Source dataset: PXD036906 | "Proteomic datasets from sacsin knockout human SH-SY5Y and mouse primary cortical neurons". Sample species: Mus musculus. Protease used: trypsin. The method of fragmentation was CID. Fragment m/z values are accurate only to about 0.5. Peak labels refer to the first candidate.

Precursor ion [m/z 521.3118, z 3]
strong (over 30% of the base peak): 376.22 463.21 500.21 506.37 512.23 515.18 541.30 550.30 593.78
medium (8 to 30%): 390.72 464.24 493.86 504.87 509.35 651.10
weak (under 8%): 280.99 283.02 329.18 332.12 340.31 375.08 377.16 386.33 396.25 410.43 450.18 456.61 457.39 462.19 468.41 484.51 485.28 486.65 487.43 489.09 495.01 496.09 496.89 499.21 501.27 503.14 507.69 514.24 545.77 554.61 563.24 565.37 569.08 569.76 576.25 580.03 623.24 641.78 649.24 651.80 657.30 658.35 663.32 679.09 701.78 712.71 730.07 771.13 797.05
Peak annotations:
376.22,y1 +K(+229.16)
463.21,y2 +S
509.35,y7^2+
658.35,b4
493.86,b7^2+ +LQS
550.30,b8^2+ +L
593.78,b9^2+ +S
541.30,b8-18^2+
377.16,y1 M+1
464.24,y2 M+1
Possible identities:
1) (+229.16)-GEELLQSLSK(+229.16) (99%)
Modifications: a TMT 6/10/11-plex tag on the N-terminus and a TMT 6/10/11-plex tag on K10; Calculated monoisotopic mass: 1560.9129 Da; Intensity explained: 47%; Bonds covered: 5 of 9; Source protein: Stalled ribosome sensor GCN1 (Gcn1, E9PVA8); Residues: 2625-2634; Precursor neutral mass: 1560.914 Da; Residues whose order the peaks leave open: G1-E3, L5-S7